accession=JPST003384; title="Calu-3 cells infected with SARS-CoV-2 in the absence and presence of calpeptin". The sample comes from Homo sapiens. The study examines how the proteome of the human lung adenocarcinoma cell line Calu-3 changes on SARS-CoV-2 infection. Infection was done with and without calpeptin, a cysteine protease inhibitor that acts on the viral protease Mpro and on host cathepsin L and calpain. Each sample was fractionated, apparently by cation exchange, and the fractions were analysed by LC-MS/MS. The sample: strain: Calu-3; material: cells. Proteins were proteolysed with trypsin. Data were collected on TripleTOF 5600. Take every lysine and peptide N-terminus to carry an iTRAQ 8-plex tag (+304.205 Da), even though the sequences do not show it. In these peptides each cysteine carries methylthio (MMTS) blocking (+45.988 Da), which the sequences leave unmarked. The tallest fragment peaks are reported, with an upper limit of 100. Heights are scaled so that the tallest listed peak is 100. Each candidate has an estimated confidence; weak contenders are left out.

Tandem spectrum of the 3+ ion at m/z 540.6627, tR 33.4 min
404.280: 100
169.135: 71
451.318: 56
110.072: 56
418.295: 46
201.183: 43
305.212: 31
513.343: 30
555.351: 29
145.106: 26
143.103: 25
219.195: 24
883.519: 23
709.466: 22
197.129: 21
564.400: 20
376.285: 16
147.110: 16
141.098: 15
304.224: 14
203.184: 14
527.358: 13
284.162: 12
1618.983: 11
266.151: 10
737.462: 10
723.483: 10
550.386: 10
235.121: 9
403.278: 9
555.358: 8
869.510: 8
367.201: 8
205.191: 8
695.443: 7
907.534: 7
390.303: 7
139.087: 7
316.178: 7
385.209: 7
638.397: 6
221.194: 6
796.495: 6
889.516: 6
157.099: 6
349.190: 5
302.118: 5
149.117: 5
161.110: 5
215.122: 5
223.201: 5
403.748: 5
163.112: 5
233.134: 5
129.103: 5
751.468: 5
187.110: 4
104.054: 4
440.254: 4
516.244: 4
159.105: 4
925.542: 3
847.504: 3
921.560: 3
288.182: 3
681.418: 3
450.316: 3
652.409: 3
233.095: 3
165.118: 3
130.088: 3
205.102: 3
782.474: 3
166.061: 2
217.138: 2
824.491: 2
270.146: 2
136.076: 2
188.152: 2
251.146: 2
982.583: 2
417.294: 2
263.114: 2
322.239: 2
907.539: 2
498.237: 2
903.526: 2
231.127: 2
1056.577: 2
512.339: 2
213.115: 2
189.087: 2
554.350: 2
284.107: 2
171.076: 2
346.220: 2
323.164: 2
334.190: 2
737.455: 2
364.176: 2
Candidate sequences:
- VHPVSTMIK: 99%
Modified residues: only the fixed ones; Elemental formula: C59[13C]14H126N18[15N]2O18S; Calculated mass: 1618.9690 Da; Share of listed intensity explained: 42%; Bonds covered: 7 of 8; Protein: L-lactate dehydrogenase A chain (LDHA, P00338); Taxon: Homo sapiens; Precursor neutral mass: 1618.966 Da
Identified fragments: {"451.318": "y1", "564.400": "y2", "695.443": "y3", "796.495": "y4", "883.519": "y5", "982.583": "y6", "404.280": "b1", "638.397": "b3", "737.462": "b4", "824.491": "b5", "925.542": "b6", "1056.577": "b7", "403.748": "b5-H2O^2", "907.534": "b6-H2O", "376.285": "a1", "513.343": "a2", "709.466": "a4", "266.151": "int. PVS-H2O", "284.162": "int. PVS", "334.190": "int. HPV", "385.209": "int. PVST", "516.244": "int. PVSTM", "104.054": "imm. M", "110.072": "imm. H", "305.212": "cleaved tag"}